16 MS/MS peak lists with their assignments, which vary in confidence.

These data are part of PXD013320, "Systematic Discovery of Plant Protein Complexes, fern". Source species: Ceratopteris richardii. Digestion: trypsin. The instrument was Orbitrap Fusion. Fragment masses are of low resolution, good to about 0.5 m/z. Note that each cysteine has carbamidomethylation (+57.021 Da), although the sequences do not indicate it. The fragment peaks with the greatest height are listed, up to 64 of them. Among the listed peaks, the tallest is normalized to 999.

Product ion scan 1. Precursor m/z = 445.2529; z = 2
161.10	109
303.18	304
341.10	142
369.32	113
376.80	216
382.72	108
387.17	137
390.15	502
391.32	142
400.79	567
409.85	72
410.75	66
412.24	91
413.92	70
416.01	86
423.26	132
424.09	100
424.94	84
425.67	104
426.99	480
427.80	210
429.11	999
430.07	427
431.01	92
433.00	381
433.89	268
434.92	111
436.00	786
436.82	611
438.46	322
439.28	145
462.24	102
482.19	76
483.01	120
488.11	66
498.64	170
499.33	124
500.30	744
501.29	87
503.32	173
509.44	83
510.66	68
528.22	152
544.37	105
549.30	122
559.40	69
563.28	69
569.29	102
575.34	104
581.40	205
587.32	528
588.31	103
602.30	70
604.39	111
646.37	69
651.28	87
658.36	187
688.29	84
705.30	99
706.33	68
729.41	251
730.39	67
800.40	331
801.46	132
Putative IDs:
* LSSVLSAAAA, probability 0.99
PTMs: none
Chemical formula: C38H68N10O14
Explained intensity: 38%
Matched peaks:
ion	m/z
y2	161.10
y4	303.18
b4	387.17
y5	390.15
y5 isotope	391.32
parent-H2O++	436.00
b5-H2O	482.19
b5	500.30
b5 isotope	501.29
y6	503.32
a6	559.40
b6-H2O	569.29
b6	587.32
b6 isotope	588.31
y7	602.30
b7	658.36
b8	729.41
b8 isotope	730.39
b9	800.40
b9 isotope	801.46

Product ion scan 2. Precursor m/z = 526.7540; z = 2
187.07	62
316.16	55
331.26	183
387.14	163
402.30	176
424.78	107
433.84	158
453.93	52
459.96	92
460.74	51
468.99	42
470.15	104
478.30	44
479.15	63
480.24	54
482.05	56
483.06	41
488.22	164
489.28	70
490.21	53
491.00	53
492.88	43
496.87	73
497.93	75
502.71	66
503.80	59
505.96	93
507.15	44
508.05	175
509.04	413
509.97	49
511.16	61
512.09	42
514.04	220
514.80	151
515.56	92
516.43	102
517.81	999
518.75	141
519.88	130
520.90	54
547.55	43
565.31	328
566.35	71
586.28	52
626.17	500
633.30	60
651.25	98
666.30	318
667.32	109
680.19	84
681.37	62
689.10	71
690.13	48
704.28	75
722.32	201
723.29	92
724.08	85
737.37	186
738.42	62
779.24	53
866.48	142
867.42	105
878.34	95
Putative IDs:
* GEEATYAGVR, probability 0.99
PTMs: none
Chemical formula: C44H69N13O17
Explained intensity: 51%
Matched peaks:
ion	m/z
b2	187.07
b3	316.16
y3	331.26
b4	387.14
y4	402.30
y8++	433.84
b5-H2O	470.15
b5	488.22
b5 isotope	489.28
parent-H2O++	517.81
y5	565.31
y5 isotope	566.35
b6-H2O	633.30
b6	651.25
y6	666.30
y6 isotope	667.32
b7-H2O	704.28
b7	722.32
b7 isotope	723.29
y7	737.37
y7 isotope	738.42
b8	779.24
y8	866.48
b9	878.34

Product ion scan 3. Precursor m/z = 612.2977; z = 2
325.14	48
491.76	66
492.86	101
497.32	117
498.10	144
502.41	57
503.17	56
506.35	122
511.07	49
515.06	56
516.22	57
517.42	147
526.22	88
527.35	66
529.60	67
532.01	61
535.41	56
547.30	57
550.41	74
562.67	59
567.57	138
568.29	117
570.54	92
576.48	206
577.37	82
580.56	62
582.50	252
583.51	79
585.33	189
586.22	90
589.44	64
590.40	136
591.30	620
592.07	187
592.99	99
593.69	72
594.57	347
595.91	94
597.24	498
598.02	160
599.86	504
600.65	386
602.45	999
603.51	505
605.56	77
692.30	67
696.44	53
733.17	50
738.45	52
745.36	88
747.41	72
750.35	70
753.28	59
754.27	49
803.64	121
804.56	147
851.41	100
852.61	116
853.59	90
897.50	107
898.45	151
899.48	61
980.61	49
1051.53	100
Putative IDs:
* TAAETEDFALR, probability 0.90
PTMs: none
Chemical formula: C52H82N14O20
Explained intensity: 9%
Matched peaks:
ion	m/z
y4	506.35
y9++	526.22
b6-H2O	585.33
b6-H2O isotope	586.22
y6	750.35
y7	851.41
y8	980.61
y9	1051.53

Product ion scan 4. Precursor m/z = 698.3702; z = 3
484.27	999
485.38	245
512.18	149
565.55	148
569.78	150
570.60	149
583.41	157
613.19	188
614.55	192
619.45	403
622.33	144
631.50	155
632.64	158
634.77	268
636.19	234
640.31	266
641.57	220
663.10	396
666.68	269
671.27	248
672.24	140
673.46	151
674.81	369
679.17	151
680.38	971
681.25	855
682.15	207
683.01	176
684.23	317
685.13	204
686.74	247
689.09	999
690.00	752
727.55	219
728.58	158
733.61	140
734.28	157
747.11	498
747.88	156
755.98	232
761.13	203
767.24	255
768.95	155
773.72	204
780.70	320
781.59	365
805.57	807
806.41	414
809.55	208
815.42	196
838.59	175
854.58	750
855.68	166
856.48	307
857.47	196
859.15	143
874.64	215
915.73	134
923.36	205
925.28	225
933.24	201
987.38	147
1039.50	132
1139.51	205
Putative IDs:
* TMAISDYATALVESGVPVIR, probability 0.90
PTMs: none
Chemical formula: C92H153N23O30S
Explained intensity: 29%
Matched peaks:
ion	m/z
y4	484.27
y4 isotope	485.38
b11++	569.78
y5	583.41
b12++ or b6	619.45
y6	640.31
b13-H2O++	674.81
b13++	684.23
y7 or b14++	727.55
b15-H2O++	747.11
b15++	755.98
b16++	805.57
y8	856.48
y8 isotope	857.47
y11	1139.51

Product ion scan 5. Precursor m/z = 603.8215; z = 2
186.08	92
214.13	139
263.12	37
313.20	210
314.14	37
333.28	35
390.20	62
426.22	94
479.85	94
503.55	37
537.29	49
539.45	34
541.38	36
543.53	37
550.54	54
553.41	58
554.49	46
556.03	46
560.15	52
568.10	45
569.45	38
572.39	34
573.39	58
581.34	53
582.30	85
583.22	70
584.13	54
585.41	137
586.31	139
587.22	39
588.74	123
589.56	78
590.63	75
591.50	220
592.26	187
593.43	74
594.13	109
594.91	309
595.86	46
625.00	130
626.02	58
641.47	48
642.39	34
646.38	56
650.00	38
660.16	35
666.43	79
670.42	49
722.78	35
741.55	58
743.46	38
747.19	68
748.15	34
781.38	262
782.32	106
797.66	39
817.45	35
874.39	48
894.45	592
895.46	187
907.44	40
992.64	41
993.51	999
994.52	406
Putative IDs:
* NVVLDEFGSVK, probability 0.99
PTMs: none
Chemical formula: C54H87N13O18
Explained intensity: 56%
Matched peaks:
ion	m/z
a2	186.08
b2	214.13
b3	313.20
y3	333.28
y4	390.20
b4	426.22
y5	537.29
b5	541.38
parent-H2O++	594.91
y6	666.43
b6	670.42
y7	781.38
y7 isotope	782.32
b7	817.45
b8	874.39
y8	894.45
y8 isotope	895.46
y9	993.51
y9 isotope	994.52

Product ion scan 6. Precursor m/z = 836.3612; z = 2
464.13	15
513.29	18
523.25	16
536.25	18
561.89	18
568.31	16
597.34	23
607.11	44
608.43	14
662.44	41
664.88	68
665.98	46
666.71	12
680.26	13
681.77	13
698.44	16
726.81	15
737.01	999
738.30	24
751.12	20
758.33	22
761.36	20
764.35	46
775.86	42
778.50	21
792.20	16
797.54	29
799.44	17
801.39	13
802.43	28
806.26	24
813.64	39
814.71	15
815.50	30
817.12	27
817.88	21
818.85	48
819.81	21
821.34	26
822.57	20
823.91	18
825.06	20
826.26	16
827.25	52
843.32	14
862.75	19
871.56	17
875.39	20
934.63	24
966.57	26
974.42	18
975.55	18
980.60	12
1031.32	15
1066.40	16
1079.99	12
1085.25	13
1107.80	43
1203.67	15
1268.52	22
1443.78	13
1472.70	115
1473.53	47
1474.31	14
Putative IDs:
* AQPGDQDYVSYEGDK, probability 0.90
PTMs: none
Chemical formula: C71H102N18O29
Explained intensity: 47%
Matched peaks:
ion	m/z
b6	597.34
y13++	737.01
y7	797.54
y13	1472.70
y13 isotope	1473.53

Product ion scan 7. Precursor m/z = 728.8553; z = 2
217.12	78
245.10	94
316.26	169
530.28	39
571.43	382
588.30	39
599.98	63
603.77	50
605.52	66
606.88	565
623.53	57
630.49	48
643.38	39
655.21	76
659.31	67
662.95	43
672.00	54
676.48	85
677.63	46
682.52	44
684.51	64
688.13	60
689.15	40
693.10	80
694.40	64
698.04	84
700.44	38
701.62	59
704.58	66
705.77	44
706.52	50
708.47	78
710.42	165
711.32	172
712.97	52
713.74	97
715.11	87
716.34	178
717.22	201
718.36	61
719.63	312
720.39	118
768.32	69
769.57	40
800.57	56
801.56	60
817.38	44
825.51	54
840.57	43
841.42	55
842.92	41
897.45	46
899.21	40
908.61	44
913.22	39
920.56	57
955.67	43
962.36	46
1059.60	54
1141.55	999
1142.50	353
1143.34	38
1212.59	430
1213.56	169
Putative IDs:
* MIAPFYEELSEK, probability 0.90
PTMs: none
Chemical formula: C67H101N13O21S
Explained intensity: 54%
Matched peaks:
ion	m/z
a2	217.12
b2	245.10
b3	316.26
y9++	571.43
y5-NH3	588.30
y10++	606.88
y6-H2O	716.34
parent-H2O++	719.63
y7	897.45
y9	1141.55
y9 isotope	1142.50
y10	1212.59
y10 isotope	1213.56

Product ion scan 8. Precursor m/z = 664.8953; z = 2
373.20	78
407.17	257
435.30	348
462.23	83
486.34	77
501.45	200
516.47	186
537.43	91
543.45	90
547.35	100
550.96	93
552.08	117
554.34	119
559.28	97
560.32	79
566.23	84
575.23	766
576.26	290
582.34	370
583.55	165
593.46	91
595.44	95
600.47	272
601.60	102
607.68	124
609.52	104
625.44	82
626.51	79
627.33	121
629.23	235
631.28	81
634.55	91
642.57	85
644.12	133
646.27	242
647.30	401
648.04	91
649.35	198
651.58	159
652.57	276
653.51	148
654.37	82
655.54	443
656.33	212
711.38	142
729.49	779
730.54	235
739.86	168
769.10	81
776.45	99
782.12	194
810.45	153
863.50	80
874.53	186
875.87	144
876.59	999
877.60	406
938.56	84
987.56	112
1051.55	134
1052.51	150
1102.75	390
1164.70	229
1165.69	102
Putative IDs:
* EPLLFEVQLLK, probability 0.99
PTMs: none
Chemical formula: C64H105N13O17
Explained intensity: 43%
Matched peaks:
ion	m/z
y3	373.20
b4-H2O	435.30
y8-H2O++	486.34
y4	501.45
y9++	552.08
b5-H2O	582.34
y5 or b5	600.47
parent-H2O++	655.54
y6	729.49
y6 isotope	730.54
b7-H2O	810.45
y7	876.59
y7 isotope	877.60
b8-H2O	938.56
b9-H2O	1051.55
y9	1102.75
b10-H2O	1164.70

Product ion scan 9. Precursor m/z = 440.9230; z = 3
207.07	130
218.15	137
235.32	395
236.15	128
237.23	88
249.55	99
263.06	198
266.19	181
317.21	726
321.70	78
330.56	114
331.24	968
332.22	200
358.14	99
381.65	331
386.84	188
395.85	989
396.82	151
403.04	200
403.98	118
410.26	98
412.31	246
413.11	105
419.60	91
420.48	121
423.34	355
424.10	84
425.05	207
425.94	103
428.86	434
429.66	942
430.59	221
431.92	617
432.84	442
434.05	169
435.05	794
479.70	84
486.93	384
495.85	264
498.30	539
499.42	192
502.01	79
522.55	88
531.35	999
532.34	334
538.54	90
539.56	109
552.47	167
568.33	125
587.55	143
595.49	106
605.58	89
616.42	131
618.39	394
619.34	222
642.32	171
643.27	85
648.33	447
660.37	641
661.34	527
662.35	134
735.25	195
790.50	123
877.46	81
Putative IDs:
* IREVYESIIAK, probability 0.99
PTMs: none
Chemical formula: C60H101N15O18
Explained intensity: 42%
Matched peaks:
ion	m/z
y2	218.15
y5++	266.19
y6-H2O++	321.70
y3	331.24
b6-H2O++	386.84
b6++	395.85
y7++	412.31
parent-H2O+++	435.05
b8-H2O++	486.93
b8++	495.85
b4	498.30
b4 isotope	499.42
y5	531.35
y5 isotope	532.34
b9++	552.47
y6	660.37
b6	790.50
b7	877.46

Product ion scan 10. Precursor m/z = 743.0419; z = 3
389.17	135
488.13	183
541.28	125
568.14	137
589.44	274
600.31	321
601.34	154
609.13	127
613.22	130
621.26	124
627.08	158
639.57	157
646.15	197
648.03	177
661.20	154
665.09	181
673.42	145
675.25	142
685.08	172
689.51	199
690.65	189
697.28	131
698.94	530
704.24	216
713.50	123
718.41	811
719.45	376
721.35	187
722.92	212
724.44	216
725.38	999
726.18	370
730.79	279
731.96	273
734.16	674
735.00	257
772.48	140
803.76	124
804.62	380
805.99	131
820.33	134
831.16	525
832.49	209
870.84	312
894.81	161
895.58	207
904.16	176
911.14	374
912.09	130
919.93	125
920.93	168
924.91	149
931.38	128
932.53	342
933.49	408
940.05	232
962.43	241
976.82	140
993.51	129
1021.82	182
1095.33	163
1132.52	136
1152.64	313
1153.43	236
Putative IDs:
* DAYAEALNNLGYTLETVIEK, probability 0.99
PTMs: none
Chemical formula: C99H155N23O35
Explained intensity: 28%
Matched peaks:
ion	m/z
y3	389.17
y5	589.44
b6	621.26
b13++	698.94
y6	718.41
y6 isotope	719.45
b16++	870.84
y16++	904.16
b17-H2O++	911.14
b17++	919.93
y8	932.53
b9	962.43
b11	1132.52
y10	1152.64

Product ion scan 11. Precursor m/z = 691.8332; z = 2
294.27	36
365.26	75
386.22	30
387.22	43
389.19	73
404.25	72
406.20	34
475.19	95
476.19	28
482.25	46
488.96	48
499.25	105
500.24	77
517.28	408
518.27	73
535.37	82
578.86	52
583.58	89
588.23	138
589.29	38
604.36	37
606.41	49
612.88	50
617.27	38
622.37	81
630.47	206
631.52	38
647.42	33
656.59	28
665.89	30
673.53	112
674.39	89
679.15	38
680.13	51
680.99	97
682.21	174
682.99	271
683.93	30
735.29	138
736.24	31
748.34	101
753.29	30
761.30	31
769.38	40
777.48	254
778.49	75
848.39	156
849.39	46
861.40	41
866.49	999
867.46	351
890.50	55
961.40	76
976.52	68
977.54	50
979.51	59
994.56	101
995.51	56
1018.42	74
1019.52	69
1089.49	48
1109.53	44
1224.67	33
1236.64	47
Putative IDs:
* ASDDQPFSGLAFK, probability 0.99
PTMs: none
Chemical formula: C62H91N15O21
Explained intensity: 53%
Matched peaks:
ion	m/z
y2	294.27
y3	365.26
b4	389.19
b5-H2O	499.25
b5	517.28
y5	535.37
y6-H2O	604.36
y11++	612.88
y6	622.37
parent-H2O++	682.99
b7	761.30
y7	769.38
b8	848.39
y8	866.49
y8 isotope	867.46
y9-H2O	976.52
y9	994.56
y9 isotope	995.51
b10	1018.42
b11	1089.49
y10	1109.53
y11	1224.67
b12	1236.64

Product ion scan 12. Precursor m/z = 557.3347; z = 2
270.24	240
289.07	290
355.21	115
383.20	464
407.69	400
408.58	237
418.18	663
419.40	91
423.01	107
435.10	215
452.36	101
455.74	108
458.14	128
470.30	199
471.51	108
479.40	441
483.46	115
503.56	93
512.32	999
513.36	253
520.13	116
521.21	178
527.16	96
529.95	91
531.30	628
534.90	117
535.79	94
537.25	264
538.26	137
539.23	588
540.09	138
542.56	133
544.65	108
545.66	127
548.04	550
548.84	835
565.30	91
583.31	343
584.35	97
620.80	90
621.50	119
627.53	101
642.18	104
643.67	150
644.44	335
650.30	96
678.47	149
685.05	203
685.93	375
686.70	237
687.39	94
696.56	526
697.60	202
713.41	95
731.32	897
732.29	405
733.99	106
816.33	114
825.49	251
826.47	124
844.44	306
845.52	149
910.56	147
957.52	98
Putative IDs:
* GVLISLLENR, probability 0.99
PTMs: none
Chemical formula: C49H88N14O15
Explained intensity: 49%
Matched peaks:
ion	m/z
b3	270.24
y2	289.07
a4	355.21
b4	383.20
y3	418.18
b5-H2O	452.36
b5	470.30
y8++	479.40
y4	531.30
parent-H2O++	548.04
b6-H2O	565.30
b6	583.31
b6 isotope	584.35
y5	644.44
b7-H2O	678.47
b7	696.56
b7 isotope	697.60
y6-H2O	713.41
y6	731.32
y6 isotope	732.29
b8	825.49
y7	844.44
y7 isotope	845.52
y8	957.52

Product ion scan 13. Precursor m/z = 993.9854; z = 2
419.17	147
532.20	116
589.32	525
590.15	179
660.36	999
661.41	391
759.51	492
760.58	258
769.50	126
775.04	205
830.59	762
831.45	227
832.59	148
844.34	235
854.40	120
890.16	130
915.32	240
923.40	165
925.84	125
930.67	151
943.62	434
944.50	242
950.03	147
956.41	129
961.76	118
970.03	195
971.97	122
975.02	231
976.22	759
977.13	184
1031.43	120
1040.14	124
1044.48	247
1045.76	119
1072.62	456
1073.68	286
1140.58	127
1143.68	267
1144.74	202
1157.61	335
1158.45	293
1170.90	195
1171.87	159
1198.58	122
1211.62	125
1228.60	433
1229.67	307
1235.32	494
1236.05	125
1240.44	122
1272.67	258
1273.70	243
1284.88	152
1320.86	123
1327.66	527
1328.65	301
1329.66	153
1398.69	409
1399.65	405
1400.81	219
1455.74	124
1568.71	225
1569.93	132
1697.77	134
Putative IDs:
* AEEEQQEAELAVAGLGAGSK, probability 0.99
PTMs: none
Chemical formula: C82H135N23O34
Explained intensity: 67%
Matched peaks:
ion	m/z
y5	419.17
y7	589.32
y7 isotope	590.15
y8	660.36
y8 isotope	661.41
y9	759.51
y9 isotope	760.58
y10	830.59
y10 isotope	831.45
b7	844.34
b8	915.32
y11	943.62
y11 isotope	944.50
b9	1044.48
y12	1072.62
y12 isotope	1073.68
b10-NH3	1140.58
y13	1143.68
y13 isotope	1144.74
b10	1157.61
b10 isotope	1158.45
b11-NH3	1211.62
b11	1228.60
b11 isotope	1229.67
y14	1272.67
y14 isotope	1273.70
b12	1327.66
b12 isotope	1328.65
b13	1398.69
b13 isotope	1399.65
y15	1400.81
b14	1455.74
b15	1568.71

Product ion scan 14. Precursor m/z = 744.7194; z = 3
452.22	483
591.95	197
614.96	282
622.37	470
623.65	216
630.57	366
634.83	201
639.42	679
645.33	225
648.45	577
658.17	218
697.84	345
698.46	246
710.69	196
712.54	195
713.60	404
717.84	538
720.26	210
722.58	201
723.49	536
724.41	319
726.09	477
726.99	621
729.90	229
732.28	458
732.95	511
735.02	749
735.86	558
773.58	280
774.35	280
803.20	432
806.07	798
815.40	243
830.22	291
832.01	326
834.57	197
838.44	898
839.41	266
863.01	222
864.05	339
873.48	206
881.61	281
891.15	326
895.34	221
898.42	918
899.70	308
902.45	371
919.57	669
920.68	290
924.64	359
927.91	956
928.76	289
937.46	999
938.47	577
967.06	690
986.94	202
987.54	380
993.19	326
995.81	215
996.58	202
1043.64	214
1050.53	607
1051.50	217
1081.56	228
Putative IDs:
* IKPDPDNSTITIVDTGIGM[Oxidation]TK, probability 0.99
PTMs: oxidation on M19
Chemical formula: C95H162N24O35S
Explained intensity: 39%
Matched peaks:
ion	m/z
y4	452.22
b11++	591.95
y6	622.37
b12++	648.45
b13++	697.84
y7	723.49
y7 isotope	724.41
y14++	726.99
b15++	806.07
b16++	834.57
y8	838.44
y8 isotope	839.41
b17++	891.15
b18++	919.57
y9	937.46
y9 isotope	938.47
b19++	993.19
b20++	1043.64
y10	1050.53
y10 isotope	1051.50
b10	1081.56

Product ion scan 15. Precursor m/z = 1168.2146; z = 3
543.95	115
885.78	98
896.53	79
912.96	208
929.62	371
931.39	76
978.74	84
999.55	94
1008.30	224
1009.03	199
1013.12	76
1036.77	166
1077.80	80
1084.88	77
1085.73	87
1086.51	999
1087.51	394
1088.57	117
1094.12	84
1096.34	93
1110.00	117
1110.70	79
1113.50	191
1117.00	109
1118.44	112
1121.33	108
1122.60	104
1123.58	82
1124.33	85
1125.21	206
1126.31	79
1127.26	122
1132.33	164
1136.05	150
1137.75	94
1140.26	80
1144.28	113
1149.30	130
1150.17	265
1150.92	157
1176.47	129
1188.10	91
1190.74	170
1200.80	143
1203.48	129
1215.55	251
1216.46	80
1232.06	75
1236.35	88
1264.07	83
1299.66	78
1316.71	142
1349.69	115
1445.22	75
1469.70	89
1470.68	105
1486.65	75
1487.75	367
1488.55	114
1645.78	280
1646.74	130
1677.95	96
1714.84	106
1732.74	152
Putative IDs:
* SAQAAEQGTSSIADGLSASPEEVTEPGIADGSSASPK, probability 0.60
Matched peaks:
ion	m/z
y12++	543.95
y18++	885.78
y19++	929.62
b10	931.39
y12	1086.51
y12 isotope	1087.51
b12-H2O	1113.50
y24++	1150.92
y13	1215.55
y13 isotope	1216.46
y14	1316.71
b16-H2O	1469.70
b16-NH3	1470.68
b16	1487.75
b18	1645.78
b18 isotope	1646.74
b19	1732.74

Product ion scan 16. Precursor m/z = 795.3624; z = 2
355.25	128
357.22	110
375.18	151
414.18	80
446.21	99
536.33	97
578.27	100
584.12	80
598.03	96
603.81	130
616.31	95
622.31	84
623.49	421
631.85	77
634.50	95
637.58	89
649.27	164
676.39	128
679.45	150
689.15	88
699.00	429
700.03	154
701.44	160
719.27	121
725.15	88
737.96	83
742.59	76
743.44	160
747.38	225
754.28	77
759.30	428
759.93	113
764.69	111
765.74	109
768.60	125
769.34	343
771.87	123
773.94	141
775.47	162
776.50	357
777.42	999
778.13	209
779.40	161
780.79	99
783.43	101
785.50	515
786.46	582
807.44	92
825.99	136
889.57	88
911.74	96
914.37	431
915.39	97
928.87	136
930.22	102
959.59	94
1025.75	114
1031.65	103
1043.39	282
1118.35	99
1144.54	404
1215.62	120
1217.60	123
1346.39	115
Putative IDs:
* STSVATEEPEDAEPK, probability 0.99
PTMs: none
Chemical formula: C65H104N16O30
Explained intensity: 28%
Matched peaks:
ion	m/z
b4-H2O	357.22
b4	375.18
b5	446.21
b7	676.39
y13++	701.44
y7	785.50
parent-H2O++	786.46
y8	914.37
y8 isotope	915.39
y9	1043.39
y10	1144.54
y11	1215.62
b12	1217.60